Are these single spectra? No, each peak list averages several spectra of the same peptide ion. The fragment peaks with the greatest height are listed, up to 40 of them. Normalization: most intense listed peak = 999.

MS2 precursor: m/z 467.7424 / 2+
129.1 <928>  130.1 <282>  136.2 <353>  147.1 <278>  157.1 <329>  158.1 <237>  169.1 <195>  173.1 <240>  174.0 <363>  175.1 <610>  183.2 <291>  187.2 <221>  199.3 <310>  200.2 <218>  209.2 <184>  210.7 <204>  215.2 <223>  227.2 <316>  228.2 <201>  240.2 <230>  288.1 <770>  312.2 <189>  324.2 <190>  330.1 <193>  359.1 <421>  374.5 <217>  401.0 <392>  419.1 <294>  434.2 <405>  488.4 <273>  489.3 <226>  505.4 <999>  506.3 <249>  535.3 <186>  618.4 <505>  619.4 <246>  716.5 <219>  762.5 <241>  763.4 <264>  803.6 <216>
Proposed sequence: MNALAATSR, probability 98%
Formula: C37H67N13O13S
Calculated mass: 933.4702 Da
Explained intensity: 28%
Source protein: Glutamate dehydrogenase (GDH1, Q43260)
Organism: Zea mays
Ion assignments: 157.1 is y1-H2O, 175.1 is y1, 434.2 is y4, 505.4 is y5, 506.3 is y5 M+1, 618.4 is y6, 619.4 is y6 M+1, 803.6 is y8

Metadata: The sample is from Zea mays. Ion dissociation was performed by HCD. Expect fragment mass errors of up to 0.5 m/z.